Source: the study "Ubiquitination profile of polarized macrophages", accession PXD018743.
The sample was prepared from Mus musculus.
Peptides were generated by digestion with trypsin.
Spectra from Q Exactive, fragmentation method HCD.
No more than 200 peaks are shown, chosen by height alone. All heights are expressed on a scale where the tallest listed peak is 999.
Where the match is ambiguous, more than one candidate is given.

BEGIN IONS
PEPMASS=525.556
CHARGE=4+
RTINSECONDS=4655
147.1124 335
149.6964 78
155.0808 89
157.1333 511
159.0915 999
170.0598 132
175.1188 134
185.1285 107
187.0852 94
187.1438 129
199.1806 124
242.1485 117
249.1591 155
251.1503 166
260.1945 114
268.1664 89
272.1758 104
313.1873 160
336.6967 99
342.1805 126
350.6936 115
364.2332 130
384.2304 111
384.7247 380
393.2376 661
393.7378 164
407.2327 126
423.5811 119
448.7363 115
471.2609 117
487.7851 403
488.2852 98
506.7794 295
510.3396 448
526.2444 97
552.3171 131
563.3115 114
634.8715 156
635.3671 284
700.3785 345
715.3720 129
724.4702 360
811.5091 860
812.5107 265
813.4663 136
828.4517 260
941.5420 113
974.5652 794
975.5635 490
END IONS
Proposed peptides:
1) KKQEWIQAIYSTIHLLK (prob. 0.99)
PTMs: none
Molecular formula: C99H159N25O25
Calculated mass: 2098.1939 Da
Bond coverage: 11 of 16
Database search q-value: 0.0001
Protein: Switch-associated protein 70 (Swap70, Q6A028)
Location: 293-309
Residues the ladder does not order: K1-W5, T12-I13
Peak assignments: 147.1124 [y1]; 157.1333 [internal AI-28]; 159.0915 [W immonium]; 185.1285 [internal AI]; 187.1438 [y3^2]; 242.1485 [internal IQ]; 251.1503 [internal IH]; 260.1945 [y2]; 313.1873 [internal IQA]; 342.1805 [b5-17^2]; 350.6936 [b5^2]; 364.2332 [internal IHL]; 407.2327 [b6^2]; 471.2609 [b7^2]; 487.7851 [y8^2]; 488.2852 [y8^2 13C]; 506.7794 [b8^2]; 510.3396 [y4]; 634.8715 [y11-18^2]; 635.3671 [y11-17^2]; 700.3785 [b5]; 724.4702 [y6]; 811.5091 [y7]; 812.5107 [y7 13C]; 813.4663 [b6]; 974.5652 [y8]; 975.5635 [y8 13C]